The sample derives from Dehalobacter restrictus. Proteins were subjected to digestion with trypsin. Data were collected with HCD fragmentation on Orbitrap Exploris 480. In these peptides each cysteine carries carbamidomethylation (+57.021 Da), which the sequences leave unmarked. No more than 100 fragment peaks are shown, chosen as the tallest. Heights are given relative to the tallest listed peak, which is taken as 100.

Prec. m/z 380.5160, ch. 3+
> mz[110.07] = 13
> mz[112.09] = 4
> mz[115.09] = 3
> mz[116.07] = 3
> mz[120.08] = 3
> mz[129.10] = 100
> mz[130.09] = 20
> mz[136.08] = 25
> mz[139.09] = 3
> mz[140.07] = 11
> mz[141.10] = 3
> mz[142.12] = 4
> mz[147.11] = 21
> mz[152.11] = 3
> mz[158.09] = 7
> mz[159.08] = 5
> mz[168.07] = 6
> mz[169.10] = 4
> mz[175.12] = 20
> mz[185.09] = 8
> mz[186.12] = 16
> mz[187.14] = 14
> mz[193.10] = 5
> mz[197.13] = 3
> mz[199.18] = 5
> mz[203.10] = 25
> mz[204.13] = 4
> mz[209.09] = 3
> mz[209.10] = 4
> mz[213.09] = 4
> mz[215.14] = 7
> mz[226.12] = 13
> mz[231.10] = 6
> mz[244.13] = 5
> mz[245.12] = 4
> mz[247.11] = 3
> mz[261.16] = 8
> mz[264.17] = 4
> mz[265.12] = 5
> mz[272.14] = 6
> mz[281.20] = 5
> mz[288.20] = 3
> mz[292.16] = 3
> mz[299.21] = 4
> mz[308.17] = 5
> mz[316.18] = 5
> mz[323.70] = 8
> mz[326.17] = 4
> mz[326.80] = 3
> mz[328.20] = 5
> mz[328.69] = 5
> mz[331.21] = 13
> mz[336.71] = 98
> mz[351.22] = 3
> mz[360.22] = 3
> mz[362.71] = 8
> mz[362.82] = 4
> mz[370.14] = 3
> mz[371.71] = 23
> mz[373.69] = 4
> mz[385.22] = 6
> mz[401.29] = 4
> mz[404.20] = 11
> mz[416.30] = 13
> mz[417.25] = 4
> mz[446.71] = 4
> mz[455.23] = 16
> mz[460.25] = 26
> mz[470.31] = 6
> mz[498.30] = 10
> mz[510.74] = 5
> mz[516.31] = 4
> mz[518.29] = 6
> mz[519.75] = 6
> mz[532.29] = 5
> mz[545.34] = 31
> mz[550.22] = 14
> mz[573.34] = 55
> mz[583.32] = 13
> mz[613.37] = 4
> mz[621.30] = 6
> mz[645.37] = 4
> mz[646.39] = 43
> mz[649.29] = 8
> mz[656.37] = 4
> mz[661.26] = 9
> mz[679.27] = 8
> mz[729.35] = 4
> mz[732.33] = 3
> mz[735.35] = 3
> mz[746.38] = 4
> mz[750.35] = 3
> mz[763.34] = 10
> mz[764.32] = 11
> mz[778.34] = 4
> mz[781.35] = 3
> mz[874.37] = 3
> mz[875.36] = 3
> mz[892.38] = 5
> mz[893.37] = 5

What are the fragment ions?
y1 147.11; y2 261.16; y3 360.22; y5²⁺ 316.18; y6 746.38; y6²⁺ 373.69; y7²⁺ 455.23; y8²⁺ 519.75; b2 231.10; y1-H2O 129.10; y1-NH3 130.09; y2-NH3 244.13; y6-NH3 729.35; y7-NH3²⁺ 446.71; y8-H2O²⁺ 510.74; b2-H2O 213.09; a2 203.10; R-NH3 immonium 112.09; Y immonium 136.08

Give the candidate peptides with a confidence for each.
TEYDRDVNK, 99%

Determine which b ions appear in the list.
b2.

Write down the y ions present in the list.
y1, y2, y3, y5, y6, y7 and y8.